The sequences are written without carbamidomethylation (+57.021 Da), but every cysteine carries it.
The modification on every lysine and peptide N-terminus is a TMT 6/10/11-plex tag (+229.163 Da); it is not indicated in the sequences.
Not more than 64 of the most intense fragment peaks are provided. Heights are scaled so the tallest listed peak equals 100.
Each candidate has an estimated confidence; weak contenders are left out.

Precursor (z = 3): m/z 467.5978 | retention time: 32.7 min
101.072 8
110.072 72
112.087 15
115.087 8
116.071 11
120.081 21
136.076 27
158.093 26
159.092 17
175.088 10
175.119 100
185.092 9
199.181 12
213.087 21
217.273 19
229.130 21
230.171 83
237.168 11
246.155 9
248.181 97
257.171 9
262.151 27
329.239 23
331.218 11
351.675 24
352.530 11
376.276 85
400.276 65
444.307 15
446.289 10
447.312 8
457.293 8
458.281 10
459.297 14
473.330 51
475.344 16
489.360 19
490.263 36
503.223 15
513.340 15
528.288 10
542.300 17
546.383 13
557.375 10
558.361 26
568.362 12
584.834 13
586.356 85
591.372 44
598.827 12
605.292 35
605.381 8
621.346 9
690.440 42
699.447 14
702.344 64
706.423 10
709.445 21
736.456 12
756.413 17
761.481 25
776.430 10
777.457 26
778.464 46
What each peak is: 175.119 y1 | 262.151 y2 | 490.263 y4 | 605.292 y5 | 702.344 y6 | 351.675 y6^2+ | 329.239 b1 | 400.276 b2 | 586.356 b3 | 699.447 b4 | 158.093 y1-17 | 558.361 a3 | 112.087 immonium R-17 | 159.092 immonium W | 230.171 intact tag
Peptide candidates:
1) VAWIPDVESR, probability 99%
Modified residues: only the fixed ones
Elemental formula: C61[13C]4H102N15[15N]O18
Theoretical neutral mass: 1399.7663 Da
Mass error: +3.8 ppm
Bond coverage: 8 of 9
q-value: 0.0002
From protein: Secretogranin-2 (Scg2, P10362)
Position in protein: 483-492
Precursor neutral mass: 1399.772 Da

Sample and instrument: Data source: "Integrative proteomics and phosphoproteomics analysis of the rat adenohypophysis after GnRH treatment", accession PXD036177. Species: Rattus norvegicus. Recorded for this sample: material: adenohypophysis; multiplexed conditions: negative control and GnRH (gonadorelin) treated. Proteolytic enzyme: trypsin. Instrument used: Q Exactive HF. Fragmentation used: HCD.